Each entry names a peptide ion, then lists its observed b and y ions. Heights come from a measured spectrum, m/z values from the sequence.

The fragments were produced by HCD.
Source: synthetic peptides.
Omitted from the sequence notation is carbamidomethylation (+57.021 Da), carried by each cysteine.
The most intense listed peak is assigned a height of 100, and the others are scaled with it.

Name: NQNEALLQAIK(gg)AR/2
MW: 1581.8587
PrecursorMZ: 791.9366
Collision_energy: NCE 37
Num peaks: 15
175.119 26 y1
243.109 42 b2
246.156 14 y2
357.152 14 b3
486.194 17 b4
488.294 28 y3
557.231 8 b5
601.378 22 y4
672.415 49 y5
800.474 83 y6
913.558 100 y7
1026.642 70 y8
1097.679 70 y9
1226.722 30 y10
1340.765 42 y11

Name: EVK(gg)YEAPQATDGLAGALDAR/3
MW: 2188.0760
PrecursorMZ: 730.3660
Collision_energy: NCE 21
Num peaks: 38
175.119 2 y1
229.118 6 b2
246.156 11 y2
337.185 3 y7++
361.183 9 y3
393.727 1 y8++
422.238 2 y9++
471.256 10 b3
474.267 14 y4
479.751 1 y10++
530.275 9 y11++
545.304 14 y5
565.777 12 b9++
602.326 100 y6
616.301 11 b10++
634.320 3 b4
673.363 84 y7
673.815 7 b11++
678.349 40 y14++
702.326 18 b12++
713.868 11 y15++
758.868 22 b13++
763.362 7 b5
778.389 2 y16++
786.447 9 y8
794.386 20 b14++
822.897 5 b15++
834.399 18 b6
843.468 26 y9
858.415 4 b16++
859.921 8 y17++
914.957 2 b17++
958.495 20 y10
972.471 4 b18++
980.990 12 y18++
1059.543 16 y11
1130.580 12 y12
1403.644 4 b12

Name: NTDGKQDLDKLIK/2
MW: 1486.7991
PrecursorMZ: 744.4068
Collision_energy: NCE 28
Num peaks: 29
147.113 43 y1
216.098 53 b2
260.197 59 y2
331.125 13 b3
373.281 27 y3
388.146 13 b4
501.376 65 y4
516.241 16 b5
550.837 5 y9++
558.270 16 b10++
579.348 100 y10++
614.812 83 b11++
616.403 11 y5
636.862 68 y11++
644.300 15 b6
671.354 96 b12++
687.385 44 y12++
729.487 24 y6
759.327 23 b7
844.514 29 y7
872.411 14 b8
972.572 50 y8
987.438 59 b9
1100.667 11 y9
1115.533 19 b10
1157.689 26 y10
1228.617 31 b11
1272.716 23 y11
1341.701 25 b12

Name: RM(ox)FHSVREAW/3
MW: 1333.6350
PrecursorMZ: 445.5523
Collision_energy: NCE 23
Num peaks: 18
205.097 34 y1
276.134 3 y2
281.143 29 y4++
294.639 96 b4++
304.144 4 b2
338.155 30 b5++
374.193 9 y6++
387.689 3 b6++
442.722 11 y7++
451.212 12 b3
465.740 5 b7++
516.257 5 y8++
530.261 12 b8++
561.278 19 y4
565.780 81 b9++
588.271 10 b4
660.346 30 y5
747.378 100 y6

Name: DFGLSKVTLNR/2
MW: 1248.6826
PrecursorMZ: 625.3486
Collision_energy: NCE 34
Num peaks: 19
175.119 17 y1
263.103 40 b2
289.162 7 y2
320.124 100 b3
365.732 7 y6++
402.246 7 y3
409.248 16 y7++
433.208 7 b4
465.790 8 y8++
494.301 34 y9++
503.294 32 y4
520.240 4 b5
567.835 24 y10++
602.362 36 y5
730.457 16 y6
747.404 3 b7
817.489 41 y7
930.573 4 y8
987.595 13 y9

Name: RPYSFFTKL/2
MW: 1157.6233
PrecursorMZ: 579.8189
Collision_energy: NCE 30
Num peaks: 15
132.102 3 y1
254.161 3 b2
260.197 37 y2
361.245 11 y3
399.700 2 b6++
417.224 3 b3
450.224 7 b7++
504.257 6 b4
508.313 3 y4
514.272 10 b8++
651.325 32 b5
798.393 69 b6
899.441 100 b7
1002.529 3 y8
1027.536 7 b8

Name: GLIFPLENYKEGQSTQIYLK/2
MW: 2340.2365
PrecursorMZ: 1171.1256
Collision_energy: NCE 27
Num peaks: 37
147.113 3 y1
171.113 6 b2
260.197 8 y2
284.197 63 b3
423.260 32 y3
431.265 15 b4
528.318 5 b5
536.344 7 y4
641.402 5 b6
664.403 5 y5
745.388 5 b13++
765.451 3 y6
770.445 9 b7
850.928 3 y14++
852.483 10 y7
884.488 4 b8
903.457 6 b16++
955.997 100 y16++
959.999 7 b17++
1029.531 57 y17++
1037.563 13 y9
1041.531 4 b18++
1047.551 8 b9
1086.073 10 y18++
1098.073 4 b19++
1166.605 17 y10
1175.646 3 b10
1294.700 15 y11
1304.688 8 b11
1457.763 10 y12
1489.769 7 b13
1571.806 16 y13
1700.849 6 y14
1805.907 3 b16
1813.933 3 y15
1910.986 30 y16
1918.991 3 b17

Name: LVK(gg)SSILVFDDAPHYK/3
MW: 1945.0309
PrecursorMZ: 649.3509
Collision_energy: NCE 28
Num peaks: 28
147.113 6 y1
213.160 10 b2
308.166 3 y5++
310.176 8 y2
365.680 2 y6++
371.727 2 b6++
428.269 5 b7++
447.235 6 y3
455.298 8 b3
477.803 5 b8++
496.727 21 y8++
542.330 2 b4
544.288 27 y4
546.261 6 y9++
602.803 5 y10++
615.325 19 y5
629.362 7 b5
730.352 28 y6
742.446 51 b6
746.378 5 y13++
845.379 60 y7
855.530 52 b7
867.446 19 y14++
916.981 5 y15++
954.598 23 b8
992.447 100 y8
1091.516 31 y9
1204.600 7 y10

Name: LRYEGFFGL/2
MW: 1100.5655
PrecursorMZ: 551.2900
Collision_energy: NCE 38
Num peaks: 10
132.102 80 y1
189.123 77 y2
270.192 13 b2
336.192 5 y3
433.256 3 b3
562.298 20 b4
619.320 47 b5
766.388 100 b6
913.457 15 b7
970.478 29 b8

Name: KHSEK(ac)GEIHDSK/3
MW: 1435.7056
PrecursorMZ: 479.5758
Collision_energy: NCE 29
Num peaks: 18
147.113 8 y1
234.145 91 y2
243.619 5 y4++
266.161 17 b2
300.161 7 y5++
326.674 8 b5++
349.172 15 y3
419.706 9 b7++
478.246 17 y8++
486.231 33 y4
586.283 34 y10++
599.315 22 y5
602.291 70 b10++
645.807 41 b11++
654.813 100 y11++
785.379 32 y7
838.405 17 b7
951.489 7 b8